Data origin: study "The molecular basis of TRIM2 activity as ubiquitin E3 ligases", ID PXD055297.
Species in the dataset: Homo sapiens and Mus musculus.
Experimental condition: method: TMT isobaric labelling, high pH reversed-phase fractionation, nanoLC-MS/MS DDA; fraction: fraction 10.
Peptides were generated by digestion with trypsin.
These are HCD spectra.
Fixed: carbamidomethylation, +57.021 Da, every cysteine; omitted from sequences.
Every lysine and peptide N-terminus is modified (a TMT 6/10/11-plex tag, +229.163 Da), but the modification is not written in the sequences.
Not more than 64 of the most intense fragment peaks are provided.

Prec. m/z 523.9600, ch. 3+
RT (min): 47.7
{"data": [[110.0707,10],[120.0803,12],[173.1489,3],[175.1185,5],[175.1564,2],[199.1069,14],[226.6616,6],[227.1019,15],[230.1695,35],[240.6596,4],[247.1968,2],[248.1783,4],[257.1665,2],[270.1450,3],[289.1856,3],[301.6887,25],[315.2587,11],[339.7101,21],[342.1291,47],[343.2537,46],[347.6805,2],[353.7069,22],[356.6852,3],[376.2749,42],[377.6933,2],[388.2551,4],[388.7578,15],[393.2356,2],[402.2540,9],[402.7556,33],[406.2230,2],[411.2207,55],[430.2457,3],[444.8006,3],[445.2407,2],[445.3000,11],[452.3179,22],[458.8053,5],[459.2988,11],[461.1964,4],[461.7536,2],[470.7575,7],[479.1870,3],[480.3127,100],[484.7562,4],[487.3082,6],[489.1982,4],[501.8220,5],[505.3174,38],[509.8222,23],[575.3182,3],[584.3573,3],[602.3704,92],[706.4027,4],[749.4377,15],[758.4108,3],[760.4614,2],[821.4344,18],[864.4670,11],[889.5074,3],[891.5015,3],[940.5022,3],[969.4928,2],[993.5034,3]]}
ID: LHPEDFPEK
Assignment confidence: 0.99
Other candidates: none found
Mods: only the fixed ones; Precursor mass error: -1.4 ppm; Explained intensity: 75%; Backbone bonds with an ion: 8 of 8; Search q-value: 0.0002; From protein: NADH dehydrogenase [ubiquinone] 1 subunit C2 (Ndufc2, Q9CQ54); Location: 96-104; Residues whose order the peaks leave open: none
Annotation: 376.27 y1, 505.32 y2, 602.37 y3, 301.69 y3++, 749.44 y4, 864.47 y5, 993.50 y6, 343.25 b1, 480.31 b2, 240.66 b2++, 289.19 b3++, 706.40 b4, 353.71 b4++, 821.43 b5, 411.22 b5++, 484.76 b6++, 487.31 y2-H2O, 584.36 y3-H2O, 315.26 a1, 452.32 a2, 199.11 internal PE-CO, 227.10 internal PE, 342.13 internal PED, 479.19 internal HPED, 489.20 internal PEDF, 110.07 immonium H, 120.08 immonium F, 230.17 cleaved tag